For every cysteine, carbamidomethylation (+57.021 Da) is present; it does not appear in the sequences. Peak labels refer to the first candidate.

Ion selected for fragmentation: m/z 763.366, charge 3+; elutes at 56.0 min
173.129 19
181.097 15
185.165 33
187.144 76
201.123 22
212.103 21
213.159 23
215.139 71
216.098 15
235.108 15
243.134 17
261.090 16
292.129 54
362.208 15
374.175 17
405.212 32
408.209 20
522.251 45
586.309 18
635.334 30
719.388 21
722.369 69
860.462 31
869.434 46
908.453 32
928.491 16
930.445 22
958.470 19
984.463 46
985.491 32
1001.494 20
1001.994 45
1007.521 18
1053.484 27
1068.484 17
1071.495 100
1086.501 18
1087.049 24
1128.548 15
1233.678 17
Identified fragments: y4 408.209 | y5 522.251 | y6 635.334 | y7 722.369 | y8 869.434 | y9 984.463 | y10 1071.495 | b2 215.139 | b5 586.309 | b8 930.445 | y10-H2O 1053.484 | b10-H2O 1086.501 | a2 187.144 | internal SL-CO 173.129 | internal SL 201.123 | internal SQ 216.098 | internal FS 235.108 | internal LE 243.134
Candidates:
  TLLEESQESSLSDFSINSSSK (0.99)
PTMs: none
Calculated mass: 2287.0703 Da
Bond coverage: 10 of 20
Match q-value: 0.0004
Protein: Lamin (PSYICH_LOCUS3194, A0A9P0CK42)
Stretches of unproven order: T1-L2, L3-E5, S6-E8, S9-L11, S18-K21

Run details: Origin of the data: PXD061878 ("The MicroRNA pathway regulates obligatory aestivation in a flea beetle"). The sample analysed here came from Psylliodes chrysocephalus. The sample: material: whole body, adult females (pool of 4). Digested with trypsin. The peptide ions were fragmented by HCD; the mass spectrometer was Q Exactive.